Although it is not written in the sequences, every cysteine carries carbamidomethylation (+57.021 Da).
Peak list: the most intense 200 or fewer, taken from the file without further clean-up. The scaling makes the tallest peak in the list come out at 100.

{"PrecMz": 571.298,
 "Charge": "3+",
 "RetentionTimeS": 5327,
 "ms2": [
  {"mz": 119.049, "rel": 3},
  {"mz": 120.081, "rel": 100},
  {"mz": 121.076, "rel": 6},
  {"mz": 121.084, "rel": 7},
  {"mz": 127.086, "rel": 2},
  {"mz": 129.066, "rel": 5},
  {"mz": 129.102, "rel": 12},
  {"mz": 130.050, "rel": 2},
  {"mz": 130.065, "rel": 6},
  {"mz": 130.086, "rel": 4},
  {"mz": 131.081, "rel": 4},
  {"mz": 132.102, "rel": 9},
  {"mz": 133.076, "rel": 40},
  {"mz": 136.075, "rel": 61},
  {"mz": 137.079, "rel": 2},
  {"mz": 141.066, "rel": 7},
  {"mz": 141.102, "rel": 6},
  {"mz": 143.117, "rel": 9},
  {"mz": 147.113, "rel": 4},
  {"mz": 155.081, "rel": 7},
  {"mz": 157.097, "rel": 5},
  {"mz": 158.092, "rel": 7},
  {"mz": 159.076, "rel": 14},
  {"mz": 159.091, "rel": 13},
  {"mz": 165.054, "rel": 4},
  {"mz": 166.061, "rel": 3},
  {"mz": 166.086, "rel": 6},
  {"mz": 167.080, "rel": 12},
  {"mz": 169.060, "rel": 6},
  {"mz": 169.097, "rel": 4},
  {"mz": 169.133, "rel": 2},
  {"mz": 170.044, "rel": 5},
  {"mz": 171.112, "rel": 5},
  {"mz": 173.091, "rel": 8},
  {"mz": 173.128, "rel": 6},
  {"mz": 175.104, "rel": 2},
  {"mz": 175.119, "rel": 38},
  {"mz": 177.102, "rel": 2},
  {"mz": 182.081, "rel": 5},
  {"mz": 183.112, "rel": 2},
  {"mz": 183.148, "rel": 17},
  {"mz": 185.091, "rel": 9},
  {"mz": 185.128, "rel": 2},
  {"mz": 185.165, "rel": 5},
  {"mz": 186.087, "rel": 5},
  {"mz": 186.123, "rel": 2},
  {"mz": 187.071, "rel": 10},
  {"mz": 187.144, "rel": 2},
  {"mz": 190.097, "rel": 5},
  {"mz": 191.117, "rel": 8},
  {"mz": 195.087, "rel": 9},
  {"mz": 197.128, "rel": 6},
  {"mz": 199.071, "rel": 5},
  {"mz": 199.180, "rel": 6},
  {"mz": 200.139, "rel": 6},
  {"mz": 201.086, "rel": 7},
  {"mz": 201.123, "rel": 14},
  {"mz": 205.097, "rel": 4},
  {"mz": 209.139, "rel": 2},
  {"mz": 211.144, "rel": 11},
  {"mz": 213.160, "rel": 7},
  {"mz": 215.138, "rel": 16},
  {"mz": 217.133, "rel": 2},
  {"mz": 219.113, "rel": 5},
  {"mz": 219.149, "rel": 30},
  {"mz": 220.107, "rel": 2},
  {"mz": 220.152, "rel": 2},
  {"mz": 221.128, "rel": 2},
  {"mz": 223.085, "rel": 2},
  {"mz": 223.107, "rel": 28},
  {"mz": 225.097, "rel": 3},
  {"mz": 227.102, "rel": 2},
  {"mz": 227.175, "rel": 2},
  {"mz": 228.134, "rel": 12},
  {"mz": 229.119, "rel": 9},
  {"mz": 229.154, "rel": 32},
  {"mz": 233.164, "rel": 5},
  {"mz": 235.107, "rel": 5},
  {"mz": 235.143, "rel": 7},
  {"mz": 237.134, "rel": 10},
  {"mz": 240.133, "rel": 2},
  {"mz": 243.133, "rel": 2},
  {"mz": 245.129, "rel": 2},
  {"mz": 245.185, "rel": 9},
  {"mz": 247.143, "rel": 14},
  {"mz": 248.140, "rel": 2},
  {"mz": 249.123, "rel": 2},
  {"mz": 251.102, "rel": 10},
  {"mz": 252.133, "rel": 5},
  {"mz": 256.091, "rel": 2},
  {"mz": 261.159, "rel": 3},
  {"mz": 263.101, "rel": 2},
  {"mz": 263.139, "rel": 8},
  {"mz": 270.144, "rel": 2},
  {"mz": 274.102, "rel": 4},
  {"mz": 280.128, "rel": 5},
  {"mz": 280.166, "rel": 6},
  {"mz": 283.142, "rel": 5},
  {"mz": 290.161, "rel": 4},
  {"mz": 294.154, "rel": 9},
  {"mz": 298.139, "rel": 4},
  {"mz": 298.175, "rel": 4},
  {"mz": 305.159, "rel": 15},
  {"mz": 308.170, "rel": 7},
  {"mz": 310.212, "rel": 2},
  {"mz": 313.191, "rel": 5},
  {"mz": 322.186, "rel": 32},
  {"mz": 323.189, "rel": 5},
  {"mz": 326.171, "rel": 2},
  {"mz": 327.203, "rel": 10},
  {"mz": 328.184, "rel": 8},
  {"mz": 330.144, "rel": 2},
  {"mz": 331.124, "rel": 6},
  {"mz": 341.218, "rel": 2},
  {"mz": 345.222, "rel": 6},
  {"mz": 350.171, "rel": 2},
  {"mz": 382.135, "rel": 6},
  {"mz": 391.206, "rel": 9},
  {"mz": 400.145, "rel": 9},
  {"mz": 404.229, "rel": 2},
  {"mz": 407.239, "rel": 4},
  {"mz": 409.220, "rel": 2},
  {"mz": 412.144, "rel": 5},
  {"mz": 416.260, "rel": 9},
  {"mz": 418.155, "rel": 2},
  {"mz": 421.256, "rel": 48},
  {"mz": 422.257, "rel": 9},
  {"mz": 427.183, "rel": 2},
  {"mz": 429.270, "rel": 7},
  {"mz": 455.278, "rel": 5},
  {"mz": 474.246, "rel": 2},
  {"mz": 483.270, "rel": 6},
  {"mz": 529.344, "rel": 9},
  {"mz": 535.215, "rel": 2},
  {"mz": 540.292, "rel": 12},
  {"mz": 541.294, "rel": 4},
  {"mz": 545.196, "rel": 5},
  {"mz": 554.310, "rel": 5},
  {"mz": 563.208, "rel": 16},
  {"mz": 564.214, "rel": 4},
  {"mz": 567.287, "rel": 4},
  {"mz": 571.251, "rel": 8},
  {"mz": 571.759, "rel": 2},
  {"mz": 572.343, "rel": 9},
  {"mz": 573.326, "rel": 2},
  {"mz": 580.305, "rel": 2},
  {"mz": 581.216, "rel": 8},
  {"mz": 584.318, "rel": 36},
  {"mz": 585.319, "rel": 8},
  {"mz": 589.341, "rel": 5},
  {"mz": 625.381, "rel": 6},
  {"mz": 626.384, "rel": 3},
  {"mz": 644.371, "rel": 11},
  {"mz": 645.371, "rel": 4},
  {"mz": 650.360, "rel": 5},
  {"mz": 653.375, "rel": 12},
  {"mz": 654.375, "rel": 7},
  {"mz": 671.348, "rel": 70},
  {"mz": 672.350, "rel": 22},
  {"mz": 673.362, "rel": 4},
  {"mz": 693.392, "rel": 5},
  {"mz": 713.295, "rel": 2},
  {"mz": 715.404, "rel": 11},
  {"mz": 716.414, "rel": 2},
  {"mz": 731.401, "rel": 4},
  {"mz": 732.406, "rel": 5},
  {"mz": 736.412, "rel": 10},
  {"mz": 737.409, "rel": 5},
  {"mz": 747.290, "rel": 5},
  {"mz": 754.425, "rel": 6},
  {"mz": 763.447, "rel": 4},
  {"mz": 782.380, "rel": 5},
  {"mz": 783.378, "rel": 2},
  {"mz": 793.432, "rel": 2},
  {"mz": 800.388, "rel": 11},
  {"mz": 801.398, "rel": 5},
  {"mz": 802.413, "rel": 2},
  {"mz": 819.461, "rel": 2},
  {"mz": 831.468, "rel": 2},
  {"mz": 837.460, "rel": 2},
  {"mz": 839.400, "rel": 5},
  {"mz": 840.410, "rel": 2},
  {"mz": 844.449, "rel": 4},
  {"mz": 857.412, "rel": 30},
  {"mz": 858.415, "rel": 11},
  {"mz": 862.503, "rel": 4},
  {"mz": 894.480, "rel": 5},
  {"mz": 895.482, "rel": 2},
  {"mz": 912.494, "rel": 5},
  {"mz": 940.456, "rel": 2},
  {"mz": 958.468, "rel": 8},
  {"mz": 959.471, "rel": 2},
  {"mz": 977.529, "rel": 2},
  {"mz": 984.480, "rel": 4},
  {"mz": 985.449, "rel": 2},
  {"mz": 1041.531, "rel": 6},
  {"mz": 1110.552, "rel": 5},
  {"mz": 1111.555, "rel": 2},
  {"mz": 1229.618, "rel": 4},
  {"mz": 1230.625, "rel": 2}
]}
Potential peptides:
* FVVHGLTTGESYVFR (confidence 99%)
Modified residues: none | Calculated monoisotopic mass: 1710.8730 Da | Bonds covered: 12 of 14 | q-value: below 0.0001 | From protein: Myomesin-2 isoform X1 (myom2b, A0AC58H3X5) | Residues: 626-640 | Protein's organism: Danio rerio | Measured neutral mass: 1710.872 Da | Order not fixed by the main ion series: F1-V2, V3-H4
Peak identities: y1+ = 175.119 | y2+ = 322.186 | y3+ = 421.256 | y4+ = 584.318 | y5+ = 671.348 | y6+ = 800.388 | y7+ = 857.412 | y8+ = 958.468 | y11+ = 1229.618 | b2+ = 247.143 | b4+ = 483.270 | b5+ = 540.292 | b6+ = 653.375 | b7+ = 754.425 | b9+ = 912.494 | b10+ = 1041.531 | y1-NH3+ = 158.092 | y2-NH3+ = 305.159 | y3-NH3+ = 404.229 | y4-NH3+ = 567.287 | y6-H2O+ = 782.380 | y7-H2O+ = 839.400 | y8-H2O+ = 940.456 | b7-H2O+ = 736.412 | b8-H2O+ = 837.460 | b9-H2O+ = 894.480 | b11-H2O+ = 1110.552 | a2+ = 219.149 | a4+ = 455.278 | a6+ = 625.381 | int(TG-CO) = 131.081 | int(TG-H2O) = 141.066 | int(GL-CO) = 143.117 | int(TG) = 159.076 | int(GE-H2O) = 169.060 | int(GL) = 171.112 | int(GE) = 187.071 | int(LT-CO) = 187.144 | int(HG) = 195.087 | int(LT-H2O) = 197.128 | int(VH-CO) = 209.139 | int(LT) = 215.138 | int(SY-CO) = 223.107 | int(YV-CO) = 235.143 | int(VH) = 237.134 | int(SY) = 251.102 | int(GES-H2O) = 256.091 | int(YV) = 263.139 | int(GES) = 274.102 | int(VHG) = 294.154 | int(HGL) = 308.170 | int(SYV) = 350.171 | int(VHGL) = 407.239 | int(HGLT) = 409.220 | Imm-F = 120.081 | Imm-Y = 136.075 | Imm-F isotope = 121.084 | Imm-Y isotope = 137.079 | a2+ isotope = 220.152 | y2+ isotope = 323.189 | y3+ isotope = 422.257 | b5+ isotope = 541.294 | y4+ isotope = 585.319 | a6+ isotope = 626.384 | b6+ isotope = 654.375 | y5+ isotope = 672.350 | b7-H2O+ isotope = 737.409 | y6-H2O+ isotope = 783.378 | y6+ isotope = 801.398 | y7-H2O+ isotope = 840.410 | y7+ isotope = 858.415 | b9-H2O+ isotope = 895.482 | y8+ isotope = 959.471 | b11-H2O+ isotope = 1111.555 | y11+ isotope = 1230.625

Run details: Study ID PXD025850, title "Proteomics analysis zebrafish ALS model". Material from Danio rerio was analysed. Conditions of this sample: material: whole larvae; time: 6 days post fertilization. Proteolysis: trypsin. Data acquired on Q Exactive.